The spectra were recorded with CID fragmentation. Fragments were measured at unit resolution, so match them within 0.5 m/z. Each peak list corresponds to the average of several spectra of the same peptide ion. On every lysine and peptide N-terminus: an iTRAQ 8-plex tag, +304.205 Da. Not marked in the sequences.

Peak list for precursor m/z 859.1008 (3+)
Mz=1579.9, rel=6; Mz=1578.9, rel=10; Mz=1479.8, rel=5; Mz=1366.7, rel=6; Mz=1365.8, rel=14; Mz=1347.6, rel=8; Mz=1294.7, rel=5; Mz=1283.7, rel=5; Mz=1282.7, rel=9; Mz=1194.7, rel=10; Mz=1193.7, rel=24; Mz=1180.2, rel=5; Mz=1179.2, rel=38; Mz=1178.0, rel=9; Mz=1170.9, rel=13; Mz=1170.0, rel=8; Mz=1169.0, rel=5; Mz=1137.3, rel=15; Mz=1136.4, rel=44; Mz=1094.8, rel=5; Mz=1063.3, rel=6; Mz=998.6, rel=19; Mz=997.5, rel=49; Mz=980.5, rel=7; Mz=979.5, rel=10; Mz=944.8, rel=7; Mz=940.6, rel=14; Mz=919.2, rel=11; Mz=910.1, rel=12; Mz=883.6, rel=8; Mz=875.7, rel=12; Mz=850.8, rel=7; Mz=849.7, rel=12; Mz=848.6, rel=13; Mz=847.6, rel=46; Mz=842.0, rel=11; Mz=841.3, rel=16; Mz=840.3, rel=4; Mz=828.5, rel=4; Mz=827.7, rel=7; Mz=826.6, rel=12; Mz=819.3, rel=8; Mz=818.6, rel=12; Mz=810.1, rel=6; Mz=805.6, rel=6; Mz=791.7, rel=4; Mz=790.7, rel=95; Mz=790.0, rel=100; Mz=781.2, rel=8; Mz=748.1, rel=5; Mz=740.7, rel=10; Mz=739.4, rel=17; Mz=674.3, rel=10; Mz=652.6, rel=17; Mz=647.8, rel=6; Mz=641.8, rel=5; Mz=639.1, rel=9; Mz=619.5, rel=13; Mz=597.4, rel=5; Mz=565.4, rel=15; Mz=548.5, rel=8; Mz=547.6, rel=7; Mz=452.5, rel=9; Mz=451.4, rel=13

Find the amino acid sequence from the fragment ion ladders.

Precursor: m/z 859.1008; charge: 3+; neutral mass: 2574.281 Da.

With water plus a proton (19.018) as the starting point, the y ladder from the C-terminus reads:
y1 451.4: +432.4 = K(+304.21)
y2 565.4: +114.0 = N
y3 652.6: +87.2 = S
y4 739.4: +86.8 = S
y5 826.6: +87.2 = S
y6 883.6: +57.0 = G
y7 940.6: +57.0 = G
y8 997.5: +56.9 = G
Delta (MH+ - last y): 1577.8 = an open gap

Stepping through the b ions from the N-terminus, beginning from a proton (1.007):
b ion 1094.8: +1093.8 = an open gap
b ion 1193.7: +98.9 = V
b ion 1294.7: +101.0 = T
b ion 1365.8: +71.1 = A
b ion 1479.8: +114.0 = N
b ion 1578.9: +99.1 = V

Sequence with mass gaps: <1093.8>VTANVGGGSSSNK.

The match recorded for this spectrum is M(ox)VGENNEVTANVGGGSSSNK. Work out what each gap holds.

Gap 1093.8 -> (itraq8)-M(ox)VGENNE (1093.502)
Calculated mass 2574.281 Da; observed 2574.281 Da.

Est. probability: 99%
Peak labels: 451.4 (y(1)+ +K) | 565.4 (y(2)+ +N) | 652.6 (y(3)+ +S) | 739.4 (y(4)+ +S) | 826.6 (y(5)+ +S) | 883.6 (y(6)+ +G) | 940.6 (y(7)+ +G) | 997.5 (y(8)+ +G) | 641.8 (y(11)++ +ANV) | 1094.8 (b(7)+) | 1193.7 (b(8)+ +V) | 1294.7 (b(9)+ +T) | 1365.8 (b(10)+ +A) | 1479.8 (b(11)+ +N) | 740.7 (b(11)++) | 1578.9 (b(12)+ +V) | 790.0 (b(12)++) | 818.6 (b(13)++ +G) | 875.7 (b(15)++ +GG) | 919.2 (b(16)++ +S) | 979.5 (y(8)-H2O+) | 781.2 (b(12)-H2O++) | 910.1 (b(16)-H2O++) | 827.7 (y(5)+ isotope) | 980.5 (y(8)-H2O+ isotope) | 998.6 (y(8)+ isotope) | 1194.7 (b(8)+ isotope) | 1366.7 (b(10)+ isotope) | 1579.9 (b(12)+ isotope)